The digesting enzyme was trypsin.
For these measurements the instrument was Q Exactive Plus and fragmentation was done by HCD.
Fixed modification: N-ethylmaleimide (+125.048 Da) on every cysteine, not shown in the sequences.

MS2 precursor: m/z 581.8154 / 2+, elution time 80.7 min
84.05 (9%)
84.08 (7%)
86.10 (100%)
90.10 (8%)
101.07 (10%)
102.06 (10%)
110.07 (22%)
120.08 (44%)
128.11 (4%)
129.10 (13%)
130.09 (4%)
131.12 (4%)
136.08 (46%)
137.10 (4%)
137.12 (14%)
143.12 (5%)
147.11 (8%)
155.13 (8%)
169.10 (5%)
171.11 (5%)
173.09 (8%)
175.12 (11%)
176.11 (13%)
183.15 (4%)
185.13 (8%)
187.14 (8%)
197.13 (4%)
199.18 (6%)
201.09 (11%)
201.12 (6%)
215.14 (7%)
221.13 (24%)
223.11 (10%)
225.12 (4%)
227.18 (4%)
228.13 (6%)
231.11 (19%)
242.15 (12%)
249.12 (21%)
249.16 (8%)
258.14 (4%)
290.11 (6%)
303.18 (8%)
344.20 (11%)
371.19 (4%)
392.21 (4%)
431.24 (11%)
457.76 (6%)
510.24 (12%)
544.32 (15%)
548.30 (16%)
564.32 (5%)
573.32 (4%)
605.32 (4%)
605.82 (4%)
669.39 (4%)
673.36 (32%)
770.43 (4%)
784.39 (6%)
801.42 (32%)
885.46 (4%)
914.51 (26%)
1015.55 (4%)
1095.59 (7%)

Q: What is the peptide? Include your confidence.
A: FTLQELQQR (prob. 0.99)

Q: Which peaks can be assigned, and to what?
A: 175.12: y1 | 303.18: y2 | 431.24: y3 | 544.32: y4 | 673.36: y5 | 801.42: y6 | 914.51: y7 | 457.76: y7++ | 1015.55: y8 | 249.12: b2 | 784.39: y6-NH3 | 392.21: y6-H2O++ | 231.11: b2-H2O | 344.20: b3-H2O | 221.13: a2 | 187.14: int TL-CO | 197.13: int TL-H2O | 215.14: int TL | 242.15: int LQ | 371.19: int LQE | 84.05: imm E-H2O | 86.10: imm L/I | 101.07: imm Q | 102.06: imm E | 120.08: imm F

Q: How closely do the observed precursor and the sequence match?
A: A theoretical m/z of 581.8144 puts the error at +1.7 ppm.